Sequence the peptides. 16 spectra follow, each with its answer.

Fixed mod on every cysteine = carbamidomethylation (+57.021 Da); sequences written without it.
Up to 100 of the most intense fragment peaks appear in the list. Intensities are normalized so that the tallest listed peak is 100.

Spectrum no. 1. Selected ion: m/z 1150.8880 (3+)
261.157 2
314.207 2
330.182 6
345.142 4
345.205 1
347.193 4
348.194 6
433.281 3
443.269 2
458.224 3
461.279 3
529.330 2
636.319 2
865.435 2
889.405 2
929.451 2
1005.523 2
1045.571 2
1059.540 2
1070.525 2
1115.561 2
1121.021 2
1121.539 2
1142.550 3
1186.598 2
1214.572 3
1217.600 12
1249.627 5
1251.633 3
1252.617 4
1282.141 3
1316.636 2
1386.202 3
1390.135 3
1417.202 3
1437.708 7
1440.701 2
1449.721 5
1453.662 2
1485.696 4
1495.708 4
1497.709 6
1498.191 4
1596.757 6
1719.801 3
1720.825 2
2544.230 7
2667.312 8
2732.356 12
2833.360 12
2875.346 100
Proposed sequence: LTDQCTGLQGFLIFHSFGGGTGSGFTSLLM(ox)ER
Probability correct: 0.90
Calculated monoisotopic mass: 3449.6384 Da | Explained intensity: 27% | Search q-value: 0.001
Labelled peaks:
314.207,int(SLL)
330.182,y5-H2O 2+
345.142,int(TDQ)
458.224,b4
865.435,y7
889.405,b8
1115.561,y21 2+
1217.600,y23 2+
1316.636,b12-H2O
1417.202,y27 2+
1485.696,y15
1719.801,y17
2544.230,y24-H2O
2732.356,y26
2833.360,y27

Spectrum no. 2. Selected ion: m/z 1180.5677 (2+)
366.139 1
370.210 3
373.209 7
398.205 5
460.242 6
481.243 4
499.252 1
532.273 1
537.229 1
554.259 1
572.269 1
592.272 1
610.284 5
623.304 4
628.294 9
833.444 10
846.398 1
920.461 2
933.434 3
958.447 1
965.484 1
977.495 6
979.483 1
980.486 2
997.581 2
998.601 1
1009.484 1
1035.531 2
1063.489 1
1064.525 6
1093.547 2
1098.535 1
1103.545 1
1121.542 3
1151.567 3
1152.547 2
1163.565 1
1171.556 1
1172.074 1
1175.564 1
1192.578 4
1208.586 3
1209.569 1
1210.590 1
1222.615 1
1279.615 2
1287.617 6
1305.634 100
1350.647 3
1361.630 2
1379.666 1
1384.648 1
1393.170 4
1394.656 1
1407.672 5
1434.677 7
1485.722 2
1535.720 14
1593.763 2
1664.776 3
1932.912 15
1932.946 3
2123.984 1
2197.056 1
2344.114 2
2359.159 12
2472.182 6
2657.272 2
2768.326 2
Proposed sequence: GYSEILCKEKPETPPEEPEK
Probability correct: 0.85
Next best: none of these, 0.15
Calculated monoisotopic mass: 2359.1253 Da | Explained intensity: 45% | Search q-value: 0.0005
Labelled peaks:
373.209,y3
933.434,b8-H2O
1152.547,y10
1171.556,precursor-H2O 2+
1208.586,b10
1287.617,b11-H2O
1305.634,b11
1434.677,b12
1535.720,b13

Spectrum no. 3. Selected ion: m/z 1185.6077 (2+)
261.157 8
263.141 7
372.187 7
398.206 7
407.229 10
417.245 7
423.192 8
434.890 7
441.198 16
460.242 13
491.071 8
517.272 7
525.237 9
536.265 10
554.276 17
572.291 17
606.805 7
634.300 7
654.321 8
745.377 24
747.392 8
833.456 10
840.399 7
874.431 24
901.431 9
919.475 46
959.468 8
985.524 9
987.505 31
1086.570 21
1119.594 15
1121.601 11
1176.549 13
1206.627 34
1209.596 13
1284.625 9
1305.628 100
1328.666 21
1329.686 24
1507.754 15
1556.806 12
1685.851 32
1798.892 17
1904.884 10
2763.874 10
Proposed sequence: EEISLLEDLNQVIENQLENK
Probability correct: 0.90
Calculated monoisotopic mass: 2369.1962 Da | Explained intensity: 36% | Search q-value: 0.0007
Labelled peaks:
261.157,y2
372.187,y3-H2O
441.198,b4-H2O
554.276,b5-H2O
572.291,b5
745.377,y6
874.431,y7
987.505,y8
1086.570,y9
1284.625,b11
1328.666,y11
1556.806,y13
1685.851,y14
1798.892,y15

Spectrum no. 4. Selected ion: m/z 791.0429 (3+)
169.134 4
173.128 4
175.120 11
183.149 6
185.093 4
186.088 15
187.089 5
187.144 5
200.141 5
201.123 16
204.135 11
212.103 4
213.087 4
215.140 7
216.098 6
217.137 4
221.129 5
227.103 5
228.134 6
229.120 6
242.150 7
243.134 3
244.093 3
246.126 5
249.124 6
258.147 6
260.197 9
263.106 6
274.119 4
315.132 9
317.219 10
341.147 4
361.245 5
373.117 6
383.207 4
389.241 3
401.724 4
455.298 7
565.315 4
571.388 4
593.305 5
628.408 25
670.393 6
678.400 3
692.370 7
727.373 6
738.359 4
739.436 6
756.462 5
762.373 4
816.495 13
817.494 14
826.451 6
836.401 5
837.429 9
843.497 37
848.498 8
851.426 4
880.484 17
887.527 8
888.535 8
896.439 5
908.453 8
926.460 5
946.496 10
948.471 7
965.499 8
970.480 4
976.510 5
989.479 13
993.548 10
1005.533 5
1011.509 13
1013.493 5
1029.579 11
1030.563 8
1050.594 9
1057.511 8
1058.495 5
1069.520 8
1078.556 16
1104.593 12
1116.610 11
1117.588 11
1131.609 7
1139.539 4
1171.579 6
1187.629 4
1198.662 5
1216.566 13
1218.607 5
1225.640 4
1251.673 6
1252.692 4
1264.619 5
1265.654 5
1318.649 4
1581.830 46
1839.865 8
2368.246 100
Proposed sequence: NAEFTFETEDASWSQGPLTLK
Probability correct: 0.99
Calculated monoisotopic mass: 2370.1016 Da | Explained intensity: 17% | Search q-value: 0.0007
Labelled peaks:
186.088,b2
260.197,y2
315.132,b3
361.245,y3
571.388,y5
628.408,y6
739.436,y7-NH3
756.462,y7
843.497,y8
896.439,y16-NH3 2+
1029.579,y9
1116.610,y10
1187.629,y11

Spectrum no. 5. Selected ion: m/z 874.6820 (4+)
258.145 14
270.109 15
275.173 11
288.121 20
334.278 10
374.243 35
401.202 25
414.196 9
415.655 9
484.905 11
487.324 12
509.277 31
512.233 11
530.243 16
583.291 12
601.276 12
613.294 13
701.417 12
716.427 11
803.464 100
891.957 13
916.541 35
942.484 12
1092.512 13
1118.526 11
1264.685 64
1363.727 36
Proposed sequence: DATLEACCGTLQNLTANEGIVSNFLSQTIVQK
Probability correct: 0.90
Calculated monoisotopic mass: 3494.7021 Da | Explained intensity: 68% | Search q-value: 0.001
Labelled peaks:
258.145,y2-NH3
270.109,b3-H2O
275.173,y2
288.121,b3
374.243,y3
401.202,b4
414.196,int(NEGI)
487.324,y4
512.233,b5-H2O
530.243,b5
601.276,b6
716.427,y6
803.464,y7
916.541,y8
1264.685,y11

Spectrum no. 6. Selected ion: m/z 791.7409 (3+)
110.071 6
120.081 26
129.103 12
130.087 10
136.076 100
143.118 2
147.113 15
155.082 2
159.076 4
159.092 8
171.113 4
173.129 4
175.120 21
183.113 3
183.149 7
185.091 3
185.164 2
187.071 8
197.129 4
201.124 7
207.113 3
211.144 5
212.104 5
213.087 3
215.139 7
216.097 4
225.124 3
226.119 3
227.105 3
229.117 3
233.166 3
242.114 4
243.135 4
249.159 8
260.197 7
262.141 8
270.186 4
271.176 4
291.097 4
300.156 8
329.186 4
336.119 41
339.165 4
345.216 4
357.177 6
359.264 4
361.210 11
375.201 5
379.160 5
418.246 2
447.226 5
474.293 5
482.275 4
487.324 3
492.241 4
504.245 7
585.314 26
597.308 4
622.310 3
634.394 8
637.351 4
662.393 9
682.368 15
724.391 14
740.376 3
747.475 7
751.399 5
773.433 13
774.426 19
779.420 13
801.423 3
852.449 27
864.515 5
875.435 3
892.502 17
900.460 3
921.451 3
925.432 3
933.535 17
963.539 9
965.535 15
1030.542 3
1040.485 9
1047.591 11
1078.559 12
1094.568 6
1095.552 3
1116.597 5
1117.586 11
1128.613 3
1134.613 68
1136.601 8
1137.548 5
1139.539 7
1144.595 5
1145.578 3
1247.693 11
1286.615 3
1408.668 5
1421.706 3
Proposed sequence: LRWEPPLADGGSEITNYIVDK
Probability correct: 0.99
Calculated monoisotopic mass: 2372.2012 Da | Explained intensity: 41% | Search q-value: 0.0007
Labelled peaks:
129.103,y1-H2O
130.087,y1-NH3
136.076,Imm-Y
147.113,y1
159.092,Imm-W
262.141,y2
300.156,int(LAD)
357.177,int(LADG)
361.210,y3
379.160,int(TNY)
474.293,y4
482.275,b8 2+
585.314,b4
637.351,y5
682.368,b5
751.399,y6
779.420,b6
852.449,y7
864.515,a7
892.502,b7
963.539,b8
965.535,y8
1078.559,b9
1094.568,y9
1117.586,b10-H2O
1408.668,b13

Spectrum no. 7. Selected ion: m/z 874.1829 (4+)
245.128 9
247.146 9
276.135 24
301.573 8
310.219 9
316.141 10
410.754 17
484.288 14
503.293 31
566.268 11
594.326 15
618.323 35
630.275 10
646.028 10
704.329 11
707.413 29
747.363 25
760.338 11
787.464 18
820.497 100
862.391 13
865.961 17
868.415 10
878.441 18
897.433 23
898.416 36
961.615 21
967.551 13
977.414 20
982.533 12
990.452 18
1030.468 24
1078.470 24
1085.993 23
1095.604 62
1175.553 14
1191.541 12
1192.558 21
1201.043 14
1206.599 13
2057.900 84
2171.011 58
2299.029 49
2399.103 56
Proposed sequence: IPPNATLLFQVELFDFRGEDITDDEDGGITR
Probability correct: 0.99
Calculated monoisotopic mass: 3492.7049 Da | Explained intensity: 63% | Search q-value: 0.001
Labelled peaks:
276.135,int(FQ)
503.293,y5
566.268,int(FDFR)
594.326,b6
618.323,y6
707.413,b7
747.363,y7
820.497,b8
862.391,y8
898.416,y16 2+
967.551,b9
977.414,y9
1078.470,y10
1085.993,y19 2+
1095.604,b10
1191.541,y11
2057.900,y18
2171.011,y19
2399.103,y21

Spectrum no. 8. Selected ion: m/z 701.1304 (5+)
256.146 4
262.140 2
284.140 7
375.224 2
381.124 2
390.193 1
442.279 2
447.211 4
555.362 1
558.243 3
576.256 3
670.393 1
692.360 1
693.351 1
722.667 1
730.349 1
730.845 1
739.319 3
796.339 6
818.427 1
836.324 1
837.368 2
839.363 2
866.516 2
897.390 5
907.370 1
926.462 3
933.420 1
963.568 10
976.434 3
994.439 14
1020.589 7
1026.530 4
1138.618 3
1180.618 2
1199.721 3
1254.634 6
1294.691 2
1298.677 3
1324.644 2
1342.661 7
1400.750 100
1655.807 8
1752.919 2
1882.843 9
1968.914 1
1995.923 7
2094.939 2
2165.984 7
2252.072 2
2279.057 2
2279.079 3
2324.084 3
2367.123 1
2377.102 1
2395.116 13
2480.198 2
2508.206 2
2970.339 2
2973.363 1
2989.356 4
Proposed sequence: TKPWPWGDGNHSLFHNPHTNALPTGYEGPHH
Probability correct: 0.90
Calculated monoisotopic mass: 3500.6188 Da | Explained intensity: 23% | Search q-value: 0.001
Labelled peaks:
390.193,y3
447.211,y4
558.243,y5-H2O
576.256,y5
730.349,b13-NH3 2+
730.845,b13-NH3 2+ 13C
739.319,y6
796.339,y7
897.390,y8
976.434,y9-H2O
994.439,y9
2324.084,b20
2367.123,a21
2377.102,b21-H2O
2395.116,b21
2480.198,a22
2508.206,b22
2989.356,y27

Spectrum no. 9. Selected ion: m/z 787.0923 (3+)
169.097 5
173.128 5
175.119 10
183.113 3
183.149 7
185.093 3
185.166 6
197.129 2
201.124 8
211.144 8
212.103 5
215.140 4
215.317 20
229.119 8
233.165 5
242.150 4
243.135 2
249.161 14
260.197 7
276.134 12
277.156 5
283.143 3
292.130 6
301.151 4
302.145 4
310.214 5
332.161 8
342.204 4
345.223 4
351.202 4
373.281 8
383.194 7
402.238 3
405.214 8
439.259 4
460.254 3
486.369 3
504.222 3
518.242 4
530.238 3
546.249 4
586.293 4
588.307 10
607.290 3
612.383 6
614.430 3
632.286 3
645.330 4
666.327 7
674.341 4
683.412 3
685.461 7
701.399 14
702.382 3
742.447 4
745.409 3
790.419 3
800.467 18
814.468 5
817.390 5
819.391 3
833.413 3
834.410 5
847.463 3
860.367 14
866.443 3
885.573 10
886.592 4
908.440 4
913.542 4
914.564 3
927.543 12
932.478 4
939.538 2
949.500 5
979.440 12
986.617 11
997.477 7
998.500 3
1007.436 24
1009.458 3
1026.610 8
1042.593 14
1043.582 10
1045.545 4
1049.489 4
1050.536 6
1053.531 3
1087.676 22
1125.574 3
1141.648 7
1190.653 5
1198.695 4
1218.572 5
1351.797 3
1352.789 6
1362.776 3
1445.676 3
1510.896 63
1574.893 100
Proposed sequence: LYQFNPAYFQTTVTAQILLK
Probability correct: 0.99
Calculated monoisotopic mass: 2358.2624 Da | Explained intensity: 17% | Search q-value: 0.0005
Labelled peaks:
249.161,a2
260.197,y2
277.156,b2
373.281,y3
405.214,b3
486.369,y4
614.430,y5
666.327,b5
685.461,y6
817.390,b7-NH3
834.410,b7
847.463,y15 2+
885.573,y8
986.617,y9
997.477,b8
1087.676,y10
1198.695,y11-NH3
1362.776,y12

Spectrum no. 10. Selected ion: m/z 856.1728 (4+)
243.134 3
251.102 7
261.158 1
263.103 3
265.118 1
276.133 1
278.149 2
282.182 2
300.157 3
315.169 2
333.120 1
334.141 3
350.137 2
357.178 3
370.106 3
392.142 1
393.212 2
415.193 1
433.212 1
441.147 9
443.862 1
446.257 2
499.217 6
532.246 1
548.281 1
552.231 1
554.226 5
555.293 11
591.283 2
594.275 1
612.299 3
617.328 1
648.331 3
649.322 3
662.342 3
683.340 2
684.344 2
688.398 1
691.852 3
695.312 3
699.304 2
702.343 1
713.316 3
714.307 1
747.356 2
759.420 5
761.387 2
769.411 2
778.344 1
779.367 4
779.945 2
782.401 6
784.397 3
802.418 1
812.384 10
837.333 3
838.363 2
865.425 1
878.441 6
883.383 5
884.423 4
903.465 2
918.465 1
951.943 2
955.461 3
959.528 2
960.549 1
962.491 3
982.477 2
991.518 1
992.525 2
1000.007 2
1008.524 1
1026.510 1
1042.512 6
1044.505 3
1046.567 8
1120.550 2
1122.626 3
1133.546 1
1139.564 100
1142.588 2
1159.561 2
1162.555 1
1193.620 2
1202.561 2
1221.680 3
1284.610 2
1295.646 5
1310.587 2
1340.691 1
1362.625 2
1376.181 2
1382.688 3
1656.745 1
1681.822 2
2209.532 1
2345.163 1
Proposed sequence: SYIEGYVPSQADIAVFDALSGVPSADLCHALR
Probability correct: 0.90
Calculated monoisotopic mass: 3420.6660 Da | Explained intensity: 50% | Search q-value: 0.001
Labelled peaks:
243.134,int(IE)
251.102,b2
263.103,int(FD)
300.157,int(IEG)
334.141,int(FDA)
350.137,int(EGY)
499.217,int(PSQAD)
532.246,b5-H2O
612.299,int(PSQADI)
648.331,y12 2+
683.340,y13-NH3 2+
691.852,y13 2+
695.312,b6-H2O
713.316,b6
769.411,y6
812.384,b7
1000.007,y19 2+
1042.512,y9
1139.564,y10
1295.646,y12
1310.587,b12
1382.688,y13
1681.822,y16

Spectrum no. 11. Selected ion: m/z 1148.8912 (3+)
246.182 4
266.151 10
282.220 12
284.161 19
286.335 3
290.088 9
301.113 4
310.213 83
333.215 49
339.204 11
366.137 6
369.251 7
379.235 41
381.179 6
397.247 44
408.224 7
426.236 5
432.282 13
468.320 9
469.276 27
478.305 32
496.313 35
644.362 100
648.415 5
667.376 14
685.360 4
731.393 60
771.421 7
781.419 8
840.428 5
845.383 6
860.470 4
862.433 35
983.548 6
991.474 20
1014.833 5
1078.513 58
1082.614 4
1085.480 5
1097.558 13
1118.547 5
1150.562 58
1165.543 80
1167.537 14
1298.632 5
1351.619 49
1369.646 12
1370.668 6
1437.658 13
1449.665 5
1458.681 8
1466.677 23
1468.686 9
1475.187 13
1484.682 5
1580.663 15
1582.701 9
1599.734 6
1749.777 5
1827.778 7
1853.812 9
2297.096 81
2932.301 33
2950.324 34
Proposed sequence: SVPLVPQLSLQNSQTSNANDWSSEMSPDVSVK
Probability correct: 0.90
Calculated monoisotopic mass: 3443.6515 Da | Explained intensity: 66% | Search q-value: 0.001
Labelled peaks:
246.182,y2
266.151,b3-H2O
284.161,b3
301.113,int(AND)
310.213,int(VPL)
333.215,y3
339.204,int(PQL)
369.251,a4
379.235,b4-H2O
397.247,b4
426.236,int(PQLS)
432.282,y4
468.320,a5
478.305,b5-H2O
496.313,b5
644.362,y6
667.376,int(PQLSLQ)
731.393,y7
862.433,y8
991.474,y9
1078.513,y10
1165.543,y11
1351.619,y12
1466.677,y27-NH3 2+
1475.187,y27 2+
2932.301,y27-NH3

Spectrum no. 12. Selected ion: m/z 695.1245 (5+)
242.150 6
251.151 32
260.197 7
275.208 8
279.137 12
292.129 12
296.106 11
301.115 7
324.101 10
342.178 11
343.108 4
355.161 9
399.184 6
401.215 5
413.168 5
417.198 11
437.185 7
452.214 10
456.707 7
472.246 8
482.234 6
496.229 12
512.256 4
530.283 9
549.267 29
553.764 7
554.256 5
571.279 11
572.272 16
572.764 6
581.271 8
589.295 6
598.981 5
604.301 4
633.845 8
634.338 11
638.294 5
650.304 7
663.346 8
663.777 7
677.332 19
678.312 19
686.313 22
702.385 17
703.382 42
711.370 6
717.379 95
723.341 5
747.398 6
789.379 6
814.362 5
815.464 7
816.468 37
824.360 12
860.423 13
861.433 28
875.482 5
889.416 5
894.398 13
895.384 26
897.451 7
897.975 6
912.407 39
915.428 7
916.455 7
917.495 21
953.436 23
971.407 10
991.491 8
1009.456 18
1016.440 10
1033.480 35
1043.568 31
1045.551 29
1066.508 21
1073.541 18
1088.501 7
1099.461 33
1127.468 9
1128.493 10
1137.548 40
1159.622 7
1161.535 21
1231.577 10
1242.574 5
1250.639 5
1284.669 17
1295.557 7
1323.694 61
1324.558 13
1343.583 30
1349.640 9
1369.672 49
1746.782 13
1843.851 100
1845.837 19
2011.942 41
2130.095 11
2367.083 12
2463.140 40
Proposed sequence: QENKPDEAPPPAADPAPVSHVTSSCGDPETDKK
Probability correct: 0.90
Calculated monoisotopic mass: 3470.5896 Da | Explained intensity: 32% | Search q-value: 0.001
Labelled peaks:
275.208,y2
355.161,int(PAAD)
413.168,int(PDEA)
452.214,int(PPAAD)
456.707,b8 2+
482.234,b4-H2O
496.229,b9-H2O 2+
549.267,int(PPPAAD)
553.764,b10 2+
717.379,y6
789.379,y23 3+
824.360,y15 2+
889.416,y8
894.398,b8-H2O
895.384,b8-NH3
912.407,b8
1009.456,b9
1088.501,b10-H2O
1324.558,y12
1746.782,y16
1843.851,y17
2011.942,y19
2463.140,y24

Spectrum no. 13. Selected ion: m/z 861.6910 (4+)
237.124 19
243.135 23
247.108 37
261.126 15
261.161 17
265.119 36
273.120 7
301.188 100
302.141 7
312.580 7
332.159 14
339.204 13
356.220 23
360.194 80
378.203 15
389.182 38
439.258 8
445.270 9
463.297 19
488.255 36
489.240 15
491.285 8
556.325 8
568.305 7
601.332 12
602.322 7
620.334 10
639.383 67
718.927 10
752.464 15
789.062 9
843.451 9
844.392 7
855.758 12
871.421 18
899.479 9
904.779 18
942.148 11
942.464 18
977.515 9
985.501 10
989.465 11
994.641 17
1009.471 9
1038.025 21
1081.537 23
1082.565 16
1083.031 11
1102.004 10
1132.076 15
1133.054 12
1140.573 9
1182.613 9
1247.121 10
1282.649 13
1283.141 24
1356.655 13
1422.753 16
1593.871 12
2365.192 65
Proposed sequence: YTLLELFAETTSSEEHGISFEGIHLPQIPGK
Probability correct: 0.90
Calculated monoisotopic mass: 3442.7297 Da | Explained intensity: 54% | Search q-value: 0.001
Labelled peaks:
237.124,a2
243.135,int(LE)
247.108,b2-H2O
261.161,int(LF)
265.119,b2
301.188,y3
339.204,int(LPQ)
356.220,int(LLE)
360.194,b3-H2O
378.203,b3
445.270,y8 2+
491.285,b4
602.322,b5-H2O
620.334,b5
639.383,y6
752.464,y7
942.148,y26 3+
985.501,y18-H2O 2+
1038.025,y19 2+
1081.537,y20 2+
1132.076,y21 2+
1182.613,y22 2+
1247.121,y23 2+
1282.649,b11
1422.753,y13

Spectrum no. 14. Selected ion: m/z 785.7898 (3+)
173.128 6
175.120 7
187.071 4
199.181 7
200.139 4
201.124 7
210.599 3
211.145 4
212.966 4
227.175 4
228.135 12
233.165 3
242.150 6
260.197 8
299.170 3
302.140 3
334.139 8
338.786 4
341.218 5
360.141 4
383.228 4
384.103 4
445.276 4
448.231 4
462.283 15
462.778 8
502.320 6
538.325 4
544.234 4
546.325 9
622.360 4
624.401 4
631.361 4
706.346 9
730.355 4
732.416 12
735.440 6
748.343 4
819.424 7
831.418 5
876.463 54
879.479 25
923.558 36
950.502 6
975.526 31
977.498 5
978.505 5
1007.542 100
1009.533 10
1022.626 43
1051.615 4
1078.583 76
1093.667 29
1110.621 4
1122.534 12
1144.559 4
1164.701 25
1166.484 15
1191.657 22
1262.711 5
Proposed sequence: ELKPTAIIGVAAIAGAFTEEIIK
Probability correct: 0.99
Calculated monoisotopic mass: 2354.3461 Da | Explained intensity: 64% | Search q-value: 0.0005
Labelled peaks:
199.181,int(II-CO)
227.175,int(II)
228.135,int(GVA)
242.150,int(VAA)
260.197,y2
299.170,int(GVAA)
341.218,int(IGVA)
360.141,int(TEE)
383.228,int(PTAI)
462.283,b9 2+
502.320,y4
538.325,b11-H2O 2+
622.360,b6-H2O
631.361,y5
732.416,y6
735.440,b7-H2O
879.479,y7
923.558,b9
950.502,y8
1007.542,y9
1022.626,b10
1078.583,y10
1093.667,b11
1164.701,b12
1191.657,y11
1262.711,y12

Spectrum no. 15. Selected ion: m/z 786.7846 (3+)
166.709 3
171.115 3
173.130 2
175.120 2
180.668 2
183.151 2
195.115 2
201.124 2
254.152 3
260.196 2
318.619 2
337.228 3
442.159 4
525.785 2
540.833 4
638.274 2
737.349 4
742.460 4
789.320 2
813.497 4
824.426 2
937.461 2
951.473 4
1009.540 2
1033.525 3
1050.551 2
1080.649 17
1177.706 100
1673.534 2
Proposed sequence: LSLPDNDLTVLPPGIANLINLR
Probability correct: 0.90
Calculated monoisotopic mass: 2357.3318 Da | Explained intensity: 82% | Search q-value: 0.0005
Labelled peaks:
171.115,int(GI)
173.130,a2
175.120,y1
195.115,int(PP)
201.124,b2
442.159,int(PDND)
540.833,y10 2+
737.349,b7-H2O
742.460,y6
813.497,y7
951.473,b9-H2O
1050.551,b10-H2O
1080.649,y10
1177.706,y11

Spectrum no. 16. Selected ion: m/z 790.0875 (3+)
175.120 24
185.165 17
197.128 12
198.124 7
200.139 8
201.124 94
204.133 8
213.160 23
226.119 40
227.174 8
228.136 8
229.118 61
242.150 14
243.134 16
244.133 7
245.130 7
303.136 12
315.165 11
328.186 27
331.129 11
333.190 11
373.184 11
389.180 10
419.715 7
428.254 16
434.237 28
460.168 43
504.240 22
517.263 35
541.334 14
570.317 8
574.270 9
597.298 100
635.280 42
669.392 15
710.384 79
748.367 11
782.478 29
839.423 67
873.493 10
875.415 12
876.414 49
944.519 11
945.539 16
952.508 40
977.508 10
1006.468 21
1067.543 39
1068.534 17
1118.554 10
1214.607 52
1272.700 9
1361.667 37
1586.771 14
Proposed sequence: VTNLLQLPQFFDLEIYTTGR
Probability correct: 0.99
Calculated monoisotopic mass: 2367.2474 Da | Explained intensity: 67% | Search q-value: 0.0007
Labelled peaks:
175.120,y1
198.124,int(PQ-CO)
200.139,int(NL-CO)
201.124,b2
226.119,int(PQ)
227.174,int(LL)
228.136,int(NL)
229.118,int(DL)
242.150,int(LQ)
243.134,int(LE)
315.165,b3
333.190,y3
428.254,b4
434.237,y4
541.334,b5
597.298,y5
635.280,int(PQFFD)
669.392,b6
710.384,y6
748.367,int(PQFFDL)
782.478,b7
839.423,y7
952.508,y8
1067.543,y9
1214.607,y10
1361.667,y11
1586.771,y13

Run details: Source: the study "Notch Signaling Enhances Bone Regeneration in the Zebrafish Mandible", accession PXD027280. The sample is from Danio rerio. The study asks how Notch signaling affects bone regeneration after mandibular injury in zebrafish, using pharmacological Notch inhibition and conditional transgenic Notch stimulation. Proteomics of the regenerating mandible tissue was used to examine how Notch shapes the metabolic landscape of the callus. Proteins were cut into peptides with trypsin. Which instrument? Q Exactive HF. Where isotope peaks gave a fragment's charge, it was converted to its singly charged m/z.